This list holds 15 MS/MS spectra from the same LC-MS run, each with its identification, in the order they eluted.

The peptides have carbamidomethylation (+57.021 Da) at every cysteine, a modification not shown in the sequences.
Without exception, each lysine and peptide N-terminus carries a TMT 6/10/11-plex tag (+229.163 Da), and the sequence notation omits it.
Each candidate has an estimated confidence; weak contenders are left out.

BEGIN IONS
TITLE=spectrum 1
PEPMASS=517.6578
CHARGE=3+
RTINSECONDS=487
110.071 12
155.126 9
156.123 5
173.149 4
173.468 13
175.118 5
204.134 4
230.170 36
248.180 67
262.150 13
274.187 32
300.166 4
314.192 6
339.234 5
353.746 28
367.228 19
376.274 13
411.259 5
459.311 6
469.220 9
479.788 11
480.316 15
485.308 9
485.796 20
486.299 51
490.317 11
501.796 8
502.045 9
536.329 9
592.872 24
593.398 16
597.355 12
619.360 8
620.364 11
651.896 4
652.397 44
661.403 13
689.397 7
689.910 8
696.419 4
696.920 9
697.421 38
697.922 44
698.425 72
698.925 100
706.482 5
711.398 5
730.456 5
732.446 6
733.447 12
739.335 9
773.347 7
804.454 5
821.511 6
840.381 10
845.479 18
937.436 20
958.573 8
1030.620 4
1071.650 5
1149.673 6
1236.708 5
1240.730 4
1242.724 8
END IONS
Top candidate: HLLINTIALASR 98%
Modifications: only the fixed ones | Bonds covered: 6 of 11 | Residues whose order the peaks leave open: N5-A10
Fragment matches:
cleaved tag 230.17
b4++ 353.75
y11++ 592.87
b1 367.23
y8 845.48
b3 593.40
b2 480.32
y2 262.15
immonium H 110.07
y9++ 479.79
y10++ 536.33
y9 958.57
a1 339.23
y1 175.12
y10 1071.65
b4 706.48

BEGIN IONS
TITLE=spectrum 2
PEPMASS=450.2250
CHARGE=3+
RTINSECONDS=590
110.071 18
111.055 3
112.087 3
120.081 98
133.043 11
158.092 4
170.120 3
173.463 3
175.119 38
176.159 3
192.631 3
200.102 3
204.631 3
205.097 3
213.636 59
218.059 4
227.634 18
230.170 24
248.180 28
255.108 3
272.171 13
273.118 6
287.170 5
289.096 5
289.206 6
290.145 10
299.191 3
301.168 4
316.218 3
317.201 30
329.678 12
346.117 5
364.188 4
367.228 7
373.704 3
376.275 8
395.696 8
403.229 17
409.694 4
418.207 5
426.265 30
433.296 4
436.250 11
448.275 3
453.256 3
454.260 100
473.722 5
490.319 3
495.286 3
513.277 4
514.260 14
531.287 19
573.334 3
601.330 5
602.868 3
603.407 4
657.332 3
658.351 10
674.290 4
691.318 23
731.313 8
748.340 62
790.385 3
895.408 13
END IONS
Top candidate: SHFGCQIDR 99%
Modifications: only the fixed ones | Bonds covered: 8 of 8 | Residues whose order the peaks leave open: none
Fragment matches:
b2 454.26
immonium F 120.08
y6 748.34
y1 175.12
a2 426.27
b1 317.20
cleaved tag 230.17
y5 691.32
y4 531.29
immonium H 110.07
b2++ 227.63
y3 403.23
y4-NH3 514.26
y7 895.41
b4++ 329.68
immonium C(cam) 133.04
b2-H2O 436.25
y2 290.15
b4 658.35
y6-NH3 731.31
y2-NH3 273.12
a1 289.21
b3 601.33
internal-CQ 289.10
internal-GCQ 346.12
b6++ 473.72
b5++ 409.69
y5-NH3 674.29
b3++ 301.17
internal-GC 218.06
y1-NH3 158.09
y4-H2O 513.28
a3 573.33
immonium R-NH3 112.09
internal-FG 205.10

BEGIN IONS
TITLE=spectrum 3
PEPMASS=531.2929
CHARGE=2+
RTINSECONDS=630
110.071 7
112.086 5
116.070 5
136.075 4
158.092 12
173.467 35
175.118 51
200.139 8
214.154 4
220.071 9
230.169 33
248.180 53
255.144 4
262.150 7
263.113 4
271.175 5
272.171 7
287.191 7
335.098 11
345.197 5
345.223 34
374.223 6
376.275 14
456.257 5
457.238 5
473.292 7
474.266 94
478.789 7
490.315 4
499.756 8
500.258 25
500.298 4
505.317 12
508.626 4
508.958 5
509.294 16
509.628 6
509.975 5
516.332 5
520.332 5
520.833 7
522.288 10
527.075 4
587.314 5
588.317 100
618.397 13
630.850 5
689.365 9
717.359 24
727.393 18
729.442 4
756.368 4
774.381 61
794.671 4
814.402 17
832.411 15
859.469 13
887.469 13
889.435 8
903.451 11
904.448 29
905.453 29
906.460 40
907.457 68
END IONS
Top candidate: GSVDEGIR 99%
Modifications: only the fixed ones | Bonds covered: 7 of 7 | Residues whose order the peaks leave open: none
Fragment matches:
b4 588.32
y4 474.27
b6 774.38
y1 175.12
y3 345.22
cleaved tag 230.17
b5 717.36
b7 887.47
a7 859.47
y1-NH3 158.09
precursor-H2O++ 522.29
a5 689.37
b3 473.29
b1 287.19
b2 374.22
y4-H2O 456.26
y4-NH3 457.24
immonium R-NH3 112.09
y2-NH3 271.18
b6-H2O 756.37

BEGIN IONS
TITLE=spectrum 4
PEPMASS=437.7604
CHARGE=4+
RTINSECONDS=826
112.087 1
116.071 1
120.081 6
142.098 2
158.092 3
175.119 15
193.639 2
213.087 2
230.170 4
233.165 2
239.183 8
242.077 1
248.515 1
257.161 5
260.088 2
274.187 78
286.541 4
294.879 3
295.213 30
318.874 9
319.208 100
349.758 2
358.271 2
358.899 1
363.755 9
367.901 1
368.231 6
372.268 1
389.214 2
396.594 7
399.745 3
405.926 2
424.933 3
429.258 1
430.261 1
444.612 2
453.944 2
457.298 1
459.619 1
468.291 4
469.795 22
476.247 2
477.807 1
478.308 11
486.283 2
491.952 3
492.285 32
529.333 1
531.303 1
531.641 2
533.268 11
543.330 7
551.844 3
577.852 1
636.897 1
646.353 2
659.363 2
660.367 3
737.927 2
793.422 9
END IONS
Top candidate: RKPDFIGSDVR 99%
Modifications: only the fixed ones | Bonds covered: 9 of 10 | Residues whose order the peaks leave open: P3-D4
Fragment matches:
b4+++ 319.21
y2 274.19
b9+++ 492.29
b4-NH3++ 469.80
y1 175.12
b4++ 478.31
y5 533.27
b2-NH3++ 363.76
y7 793.42
b5-NH3++ 543.33
b5+++ 368.23
immonium F 120.08
y2-NH3 257.16
cleaved tag 230.17
y1-NH3 158.09
b7+++ 424.93
b5++ 551.84
b8+++ 453.94
y6 646.35
internal-PD 213.09
b6+++ 405.93
y3 389.21
b1++ 193.64
b9++ 737.93
y4 476.25
internal-GSD 260.09
b2+++ 248.52
internal-GSD-H2O 242.08
b2++ 372.27
b7++ 636.90
immonium R-NH3 112.09

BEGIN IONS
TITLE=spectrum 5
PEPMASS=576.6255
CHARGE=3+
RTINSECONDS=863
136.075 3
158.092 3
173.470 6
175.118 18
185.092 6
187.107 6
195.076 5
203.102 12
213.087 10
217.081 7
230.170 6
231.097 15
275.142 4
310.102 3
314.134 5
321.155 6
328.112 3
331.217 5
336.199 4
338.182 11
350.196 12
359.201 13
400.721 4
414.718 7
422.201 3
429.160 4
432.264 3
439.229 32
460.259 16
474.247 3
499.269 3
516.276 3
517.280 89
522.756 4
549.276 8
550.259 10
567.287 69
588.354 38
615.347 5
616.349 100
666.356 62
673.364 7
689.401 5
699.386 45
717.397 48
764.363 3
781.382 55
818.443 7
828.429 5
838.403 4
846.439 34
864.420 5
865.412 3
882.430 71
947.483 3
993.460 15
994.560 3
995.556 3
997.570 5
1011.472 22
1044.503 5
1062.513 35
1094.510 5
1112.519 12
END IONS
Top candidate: TEGVTETDVQTYR 99%
Modifications: only the fixed ones | Bonds covered: 12 of 12 | Residues whose order the peaks leave open: none
Fragment matches:
b4 616.35
b3 517.28
y7 882.43
y4 567.29
y5 666.36
y6 781.38
b5 717.40
b5-H2O 699.39
a4 588.35
b8 1062.51
b6 846.44
y3 439.23
y8 1011.47
y1 175.12
b2 460.26
y8-H2O 993.46
internal-TE 231.10
internal-TE-CO 203.10
y9 1112.52
y2 338.18
internal-TE-H2O 213.09
y4-NH3 550.26
y4-H2O 549.28
a6 818.44
internal-TD 217.08
cleaved tag 230.17
y2-NH3 321.16
y7-H2O 864.42
b8-H2O 1044.50
y9-H2O 1094.51
b1 331.22
b6-H2O 828.43
a5 689.40
y4-H2O++ 275.14
b7 947.48
immonium Y 136.08
y6-NH3 764.36
b3-H2O 499.27
y3-NH3 422.20
y1-NH3 158.09
a2 432.26

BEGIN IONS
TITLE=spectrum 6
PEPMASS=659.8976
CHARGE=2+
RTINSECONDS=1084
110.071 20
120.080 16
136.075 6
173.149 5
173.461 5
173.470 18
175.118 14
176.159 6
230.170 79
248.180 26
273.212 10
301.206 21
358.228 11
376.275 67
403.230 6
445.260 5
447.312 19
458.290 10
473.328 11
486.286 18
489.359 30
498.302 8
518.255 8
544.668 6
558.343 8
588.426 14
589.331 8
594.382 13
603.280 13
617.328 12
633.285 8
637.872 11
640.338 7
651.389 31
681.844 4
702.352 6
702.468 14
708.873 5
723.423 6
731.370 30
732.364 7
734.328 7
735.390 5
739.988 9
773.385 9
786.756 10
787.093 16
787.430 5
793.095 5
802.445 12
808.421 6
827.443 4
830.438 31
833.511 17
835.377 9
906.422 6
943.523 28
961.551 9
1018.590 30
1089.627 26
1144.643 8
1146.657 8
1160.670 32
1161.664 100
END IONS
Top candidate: AGQMNVLK 99%
Modifications: only the fixed ones | Bonds covered: 7 of 7 | Residues whose order the peaks leave open: none
Fragment matches:
cleaved tag 230.17
y1 376.28
b6 830.44
precursor-NH3++ 651.39
b5 731.37
y2 489.36
y7 1018.59
b7 943.52
b1 301.21
b3 486.29
y5 833.51
y3 588.43
y4 702.47
b4 617.33
a6 802.45
b2 358.23
a1 273.21
a3 458.29
a4 589.33

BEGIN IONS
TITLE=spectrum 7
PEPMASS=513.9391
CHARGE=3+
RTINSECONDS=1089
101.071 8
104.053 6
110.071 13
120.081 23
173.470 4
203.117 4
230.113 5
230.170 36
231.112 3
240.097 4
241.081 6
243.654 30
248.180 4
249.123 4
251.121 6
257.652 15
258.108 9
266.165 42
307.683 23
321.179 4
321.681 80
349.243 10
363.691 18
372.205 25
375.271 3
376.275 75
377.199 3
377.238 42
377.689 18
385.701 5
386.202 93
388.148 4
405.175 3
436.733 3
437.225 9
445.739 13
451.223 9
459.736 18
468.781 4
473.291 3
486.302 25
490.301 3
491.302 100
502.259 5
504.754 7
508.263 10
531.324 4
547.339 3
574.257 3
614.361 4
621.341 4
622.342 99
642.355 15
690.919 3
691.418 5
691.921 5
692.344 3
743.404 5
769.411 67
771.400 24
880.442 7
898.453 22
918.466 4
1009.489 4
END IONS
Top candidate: FHQEFMDK 99%
Modifications: only the fixed ones | Bonds covered: 7 of 7 | Residues whose order the peaks leave open: none
Fragment matches:
y2 491.30
y3 622.34
b4++ 386.20
b3++ 321.68
y1 376.28
y4 769.41
b1 377.24
cleaved tag 230.17
a2 486.30
b4 771.40
immonium F 120.08
y5 898.45
b4-NH3++ 377.69
b5++ 459.74
b3 642.36
b2++ 257.65
immonium H 110.07
precursor-NH3+++ 508.26
a1 349.24
b5-NH3++ 451.22
internal-QE 258.11
immonium Q 101.07
y6-H2O++ 504.75
y5-H2O 880.44
immonium M 104.05
internal-QE-CO 230.11
a4 743.40
b5 918.47
y6-NH3 1009.49
internal-QE-H2O 240.10
a3 614.36
internal-QEF 405.18
y2-H2O 473.29
b4-H2O++ 377.20
b7-NH3++ 574.26

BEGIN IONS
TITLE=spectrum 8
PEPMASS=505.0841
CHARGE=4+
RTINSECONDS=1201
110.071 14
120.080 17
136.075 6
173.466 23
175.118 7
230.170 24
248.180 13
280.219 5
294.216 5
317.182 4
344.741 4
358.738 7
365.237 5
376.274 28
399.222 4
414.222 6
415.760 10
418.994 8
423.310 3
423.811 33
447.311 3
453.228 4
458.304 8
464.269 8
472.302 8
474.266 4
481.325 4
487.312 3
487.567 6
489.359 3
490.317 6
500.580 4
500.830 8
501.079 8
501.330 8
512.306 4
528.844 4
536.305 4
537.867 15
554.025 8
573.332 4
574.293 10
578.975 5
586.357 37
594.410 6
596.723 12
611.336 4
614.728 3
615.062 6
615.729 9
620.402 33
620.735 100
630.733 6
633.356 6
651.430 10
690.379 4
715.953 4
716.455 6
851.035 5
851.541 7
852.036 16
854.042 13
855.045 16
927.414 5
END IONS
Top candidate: KENILDLKK 99%
Modifications: only the fixed ones | Bonds covered: 7 of 8 | Residues whose order the peaks leave open: L7-K8
Fragment matches:
b6++ 586.36
y3++ 423.81
y1 376.27
cleaved tag 230.17
y5++ 537.87
b3++ 415.76
y7++ 651.43
precursor-NH3++++ 2nd isotope 501.33
precursor-NH3++++ isotope 501.08
b4++ 472.30
precursor-NH3++++ 500.83
b2++ 358.74
y6++ 594.41
y8++ isotope 716.46
b1++ 294.22
precursor-H2O++++ 500.58
y4++ 481.33
b5++ 528.84
y8++ 715.95

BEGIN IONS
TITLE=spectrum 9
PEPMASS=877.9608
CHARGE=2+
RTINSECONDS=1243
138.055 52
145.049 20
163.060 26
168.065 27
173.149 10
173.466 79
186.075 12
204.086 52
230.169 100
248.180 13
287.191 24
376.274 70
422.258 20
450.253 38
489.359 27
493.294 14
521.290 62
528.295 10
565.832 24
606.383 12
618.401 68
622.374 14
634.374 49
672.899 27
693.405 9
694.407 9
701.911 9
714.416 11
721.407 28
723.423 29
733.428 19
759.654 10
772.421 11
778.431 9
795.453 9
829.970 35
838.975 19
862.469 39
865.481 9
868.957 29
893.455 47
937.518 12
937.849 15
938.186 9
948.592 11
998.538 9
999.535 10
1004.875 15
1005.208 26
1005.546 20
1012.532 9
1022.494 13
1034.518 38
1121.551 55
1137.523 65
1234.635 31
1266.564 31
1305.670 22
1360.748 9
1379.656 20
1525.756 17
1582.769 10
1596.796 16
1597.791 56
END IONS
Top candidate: GYALSGDEDELK 99%
Modifications: only the fixed ones | Bonds covered: 11 of 11 | Residues whose order the peaks leave open: none
Fragment matches:
cleaved tag 230.17
y1 376.27
y3 618.40
b9 1137.52
b3 521.29
y8 1121.55
b4 634.37
b7 893.46
y5 862.47
y7 1034.52
b2 450.25
y9 1234.64
b10 1266.56
precursor-H2O++ 868.96
b5 721.41
y2 489.36
b1 287.19
y10 1305.67
b11 1379.66
a2 422.26
y4 733.43
a3 493.29
b8 1022.49
a4 606.38
b6 778.43

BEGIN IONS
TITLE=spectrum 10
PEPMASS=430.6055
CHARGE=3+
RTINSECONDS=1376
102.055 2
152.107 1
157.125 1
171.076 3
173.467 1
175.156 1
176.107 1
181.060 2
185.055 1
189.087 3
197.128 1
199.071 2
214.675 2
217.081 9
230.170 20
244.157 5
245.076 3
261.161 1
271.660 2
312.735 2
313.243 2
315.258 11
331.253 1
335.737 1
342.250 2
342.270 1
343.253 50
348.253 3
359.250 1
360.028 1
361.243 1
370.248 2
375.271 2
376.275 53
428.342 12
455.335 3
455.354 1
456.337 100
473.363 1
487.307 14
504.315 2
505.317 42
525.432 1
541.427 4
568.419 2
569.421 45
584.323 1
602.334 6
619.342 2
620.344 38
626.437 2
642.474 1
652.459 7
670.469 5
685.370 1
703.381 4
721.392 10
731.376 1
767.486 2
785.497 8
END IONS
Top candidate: LILTDEK 99%
Modifications: only the fixed ones | Bonds covered: 6 of 6 | Residues whose order the peaks leave open: none
Fragment matches:
b2 456.34
y1 376.28
b1 343.25
b3 569.42
y2 505.32
y3 620.34
cleaved tag 230.17
y2-H2O 487.31
a2 428.34
a1 315.26
y4 721.39
internal-TD 217.08
b5 785.50
b4-H2O 652.46
y3-H2O 602.33
y2-H2O++ 244.16
b4 670.47
a3 541.43
y4-H2O 703.38
internal-TD-CO 189.09
internal-DE 245.08
immonium E 102.06
internal-TD-H2O 199.07
b5-H2O 767.49
y1-NH3 359.25
a4 642.47

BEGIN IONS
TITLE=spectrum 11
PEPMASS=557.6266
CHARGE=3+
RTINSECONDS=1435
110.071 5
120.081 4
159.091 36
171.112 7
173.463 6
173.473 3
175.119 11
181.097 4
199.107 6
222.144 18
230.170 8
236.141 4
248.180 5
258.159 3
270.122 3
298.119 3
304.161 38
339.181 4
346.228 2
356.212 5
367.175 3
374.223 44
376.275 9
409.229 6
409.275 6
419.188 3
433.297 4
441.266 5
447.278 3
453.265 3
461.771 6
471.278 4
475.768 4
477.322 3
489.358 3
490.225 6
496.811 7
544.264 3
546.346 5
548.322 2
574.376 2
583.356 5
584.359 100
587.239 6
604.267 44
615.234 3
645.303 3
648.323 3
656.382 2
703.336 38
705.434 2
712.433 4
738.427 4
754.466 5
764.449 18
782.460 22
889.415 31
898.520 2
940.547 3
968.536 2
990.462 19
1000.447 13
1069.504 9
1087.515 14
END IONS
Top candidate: GSPLPTWVNADER 99%
Modifications: only the fixed ones | Bonds covered: 11 of 12 | Residues whose order the peaks leave open: G1-S2
Fragment matches:
b4 584.36
y5 604.27
b2 374.22
y6 703.34
y2 304.16
immonium W 159.09
y7 889.42
b6 782.46
y8 990.46
b6-H2O 764.45
y9 1087.52
y1 175.12
y9-H2O 1069.50
cleaved tag 230.17
internal-PT-CO 171.11
internal-PT 199.11
y5-NH3 587.24
y4 490.23
a6 754.47
b2-H2O 356.21
internal-PT-H2O 181.10
b3 471.28
y3 419.19
a7 940.55
b3-H2O 453.27
y9++ 544.26
a2 346.23
b7 968.54

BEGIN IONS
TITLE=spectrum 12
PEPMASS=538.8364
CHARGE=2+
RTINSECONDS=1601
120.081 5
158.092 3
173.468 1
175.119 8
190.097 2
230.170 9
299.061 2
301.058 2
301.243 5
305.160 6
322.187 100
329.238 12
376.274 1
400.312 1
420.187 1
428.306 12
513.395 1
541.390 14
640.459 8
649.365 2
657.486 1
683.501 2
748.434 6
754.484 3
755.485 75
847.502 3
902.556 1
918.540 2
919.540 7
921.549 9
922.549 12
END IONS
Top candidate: VVLVDFR 99%
Modifications: only the fixed ones | Bonds covered: 6 of 6 | Residues whose order the peaks leave open: none
Fragment matches:
y2 322.19
b5 755.49
b3 541.39
b1 329.24
b2 428.31
cleaved tag 230.17
b4 640.46
y1 175.12
y2-NH3 305.16
y6 748.43
a1 301.24
immonium F 120.08
y1-NH3 158.09
y5 649.37
y3-NH3 420.19
a2 400.31
b6 902.56
a3 513.40

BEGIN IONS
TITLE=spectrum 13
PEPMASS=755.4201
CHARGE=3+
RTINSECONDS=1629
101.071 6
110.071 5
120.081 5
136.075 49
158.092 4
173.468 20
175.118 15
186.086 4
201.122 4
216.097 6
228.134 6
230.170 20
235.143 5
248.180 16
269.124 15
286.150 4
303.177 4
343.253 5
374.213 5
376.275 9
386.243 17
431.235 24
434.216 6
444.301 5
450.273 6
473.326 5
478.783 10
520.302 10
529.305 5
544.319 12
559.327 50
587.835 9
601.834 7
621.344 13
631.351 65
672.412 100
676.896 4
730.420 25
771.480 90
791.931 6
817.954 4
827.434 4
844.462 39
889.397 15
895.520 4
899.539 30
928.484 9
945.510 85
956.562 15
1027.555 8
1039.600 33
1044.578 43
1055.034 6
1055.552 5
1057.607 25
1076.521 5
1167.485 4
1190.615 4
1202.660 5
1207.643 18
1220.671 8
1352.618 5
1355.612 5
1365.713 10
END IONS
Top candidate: TLDIVQGTYVTNVSLGAQR 99%
Modifications: only the fixed ones | Bonds covered: 17 of 18 | Residues whose order the peaks leave open: T1-L2
Fragment matches:
b4 672.41
b5 771.48
y9 945.51
y6 631.35
b3 559.33
immonium Y 136.08
y10 1044.58
y8 844.46
b8-H2O 1039.60
b6 899.54
b8 1057.61
y7 730.42
y4 431.24
cleaved tag 230.17
y11 1207.64
b7 956.56
y1 175.12
y5 544.32
y13 1365.71
y9-NH3 928.48
y10-NH3 1027.56
b9 1220.67
immonium Q 101.07
internal-TN 216.10
internal-VQ 228.13
b9-H2O 1202.66
y3 374.21
b2 444.30
y2 303.18
y1-NH3 158.09
internal-VT 201.12
y2-NH3 286.15
y8-NH3 827.43
y11-NH3 1190.62
internal-QG 186.09

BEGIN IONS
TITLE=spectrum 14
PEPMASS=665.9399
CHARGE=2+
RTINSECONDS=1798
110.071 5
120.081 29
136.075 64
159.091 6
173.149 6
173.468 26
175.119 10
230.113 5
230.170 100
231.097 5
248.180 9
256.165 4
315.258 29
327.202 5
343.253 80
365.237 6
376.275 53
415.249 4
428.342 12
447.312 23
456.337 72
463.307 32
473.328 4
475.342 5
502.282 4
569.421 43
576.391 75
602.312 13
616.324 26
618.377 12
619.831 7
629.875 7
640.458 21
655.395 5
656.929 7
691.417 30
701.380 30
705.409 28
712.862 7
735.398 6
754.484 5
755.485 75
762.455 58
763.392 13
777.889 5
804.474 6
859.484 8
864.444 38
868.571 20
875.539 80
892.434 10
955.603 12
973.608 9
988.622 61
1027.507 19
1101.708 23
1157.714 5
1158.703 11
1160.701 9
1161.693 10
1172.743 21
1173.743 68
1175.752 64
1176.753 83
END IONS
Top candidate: LILADLSK 99%
Modifications: only the fixed ones | Bonds covered: 7 of 7 | Residues whose order the peaks leave open: none
Fragment matches:
cleaved tag 230.17
y6 875.54
b1 343.25
y3 576.39
b5 755.49
b2 456.34
y7 988.62
y5 762.46
y1 376.28
b3 569.42
y2 463.31
y4 691.42
a1 315.26
b4 640.46
b6 868.57
a2 428.34
b7 955.60
precursor-H2O++ 656.93
Probable second peptide in the scan: GEWVYYYVSGNAK, charge 3, m/z 665.35; its peaks: y2 447.31, b3 602.31, y4 618.38, b4 701.38, y5 705.41, y6 804.47, b5 864.44, b6 1027.51

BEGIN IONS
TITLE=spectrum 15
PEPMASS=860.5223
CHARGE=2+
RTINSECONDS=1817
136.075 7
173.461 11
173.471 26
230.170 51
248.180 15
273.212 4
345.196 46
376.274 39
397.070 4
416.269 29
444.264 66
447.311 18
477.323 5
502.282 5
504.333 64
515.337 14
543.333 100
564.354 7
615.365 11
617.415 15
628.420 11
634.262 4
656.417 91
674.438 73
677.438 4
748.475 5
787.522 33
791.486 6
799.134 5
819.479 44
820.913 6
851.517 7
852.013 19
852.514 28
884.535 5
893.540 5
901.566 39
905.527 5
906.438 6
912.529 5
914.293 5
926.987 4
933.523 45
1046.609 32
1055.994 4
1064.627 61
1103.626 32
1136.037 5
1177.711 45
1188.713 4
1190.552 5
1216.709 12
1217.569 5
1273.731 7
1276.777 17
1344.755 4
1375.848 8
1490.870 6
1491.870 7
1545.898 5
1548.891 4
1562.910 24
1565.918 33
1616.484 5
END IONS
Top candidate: DVVLYNLGIGAK 99%
Modifications: only the fixed ones | Bonds covered: 11 of 11 | Residues whose order the peaks leave open: none
Fragment matches:
b3 543.33
b4 656.42
y5 674.44
b2 444.26
y3 504.33
y8 1064.63
cleaved tag 230.17
b1 345.20
y9 1177.71
b6 933.52
b5 819.48
y7 901.57
y1 376.27
y6 787.52
b8 1103.63
b7 1046.61
a2 416.27
precursor-NH3++ isotope 852.51
precursor-NH3++ 852.01
y2 447.31
y10 1276.78
y4 617.42
a3 515.34
b9 1216.71
a4 628.42
y11 1375.85
immonium Y 136.08
precursor-H2O++ 851.52
b10 1273.73
a5 791.49
y7-NH3 884.54
a6 905.53
a9 1188.71

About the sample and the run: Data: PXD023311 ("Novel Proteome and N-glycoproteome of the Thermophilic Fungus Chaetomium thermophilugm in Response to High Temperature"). The specimen is from Thermochaetoides thermophila. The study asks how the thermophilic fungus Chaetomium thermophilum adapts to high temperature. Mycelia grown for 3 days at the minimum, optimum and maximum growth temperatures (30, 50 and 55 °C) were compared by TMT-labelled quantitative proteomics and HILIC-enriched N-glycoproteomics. The sample: strain: CGMCC 3.17990; material: mycelium; medium: CCM medium; time: 3 days growth; temperature: 30, 50 and 55 °C mixed in one TMT set; fraction: 1. The protease here was trypsin. The spectra come from Q Exactive Plus, and fragmentation was by HCD.